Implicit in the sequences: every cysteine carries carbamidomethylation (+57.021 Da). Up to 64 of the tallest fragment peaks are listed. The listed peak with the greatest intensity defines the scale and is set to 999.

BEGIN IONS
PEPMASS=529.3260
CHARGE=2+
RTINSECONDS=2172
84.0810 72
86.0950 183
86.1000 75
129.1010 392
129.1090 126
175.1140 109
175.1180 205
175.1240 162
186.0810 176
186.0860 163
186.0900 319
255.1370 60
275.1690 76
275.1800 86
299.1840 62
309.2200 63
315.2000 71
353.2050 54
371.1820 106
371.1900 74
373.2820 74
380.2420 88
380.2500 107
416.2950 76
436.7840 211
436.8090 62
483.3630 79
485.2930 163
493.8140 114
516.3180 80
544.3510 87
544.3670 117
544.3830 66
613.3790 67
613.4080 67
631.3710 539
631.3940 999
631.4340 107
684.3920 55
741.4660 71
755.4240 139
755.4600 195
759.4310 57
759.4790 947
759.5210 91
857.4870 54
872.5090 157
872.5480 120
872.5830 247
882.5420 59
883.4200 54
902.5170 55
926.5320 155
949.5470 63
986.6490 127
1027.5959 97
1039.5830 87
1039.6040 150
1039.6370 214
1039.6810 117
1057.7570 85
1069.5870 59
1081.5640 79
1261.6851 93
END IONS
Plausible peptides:
1) ANIKSQIKR (confidence 0.99)
Elemental formula: C45H84N16O13
Bond coverage: 5 of 8
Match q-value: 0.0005
Taxon: Streptomyces globisporus
Order taken from the database: A1-N2, K4-S5, I7-K8
What each peak is: 84.0810: K-NH3 immonium, 86.0950: L/I immonium, 175.1180: y1, 186.0860: b2, 380.2420: y6++, 416.2950: y3, 436.7840: y7++, 485.2930: y8-NH3++, 544.3510: y4, 613.3790: y5-H2O, 741.4660: y6-H2O, 759.4790: y6

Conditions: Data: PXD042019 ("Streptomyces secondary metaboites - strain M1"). The origin of the sample is Streptomyces globisporus. A Streptomyces globisporus isolate (strain M1) from the rhizosphere of a traditional medicinal plant was characterised as a source of antimicrobial secondary metabolites. Its intracellular proteome from mycelium of a three-day broth culture was profiled by a single label-free shotgun proteomics run. Sample conditions: strain: M1 (rhizosphere isolate); material: mycelium (intracellular proteins); time: 3 days; extract: tryptic/Lys-C peptides of TCA-precipitated protein. Digested with trypsin. The experiment used TripleTOF 5600 as its mass spectrometer.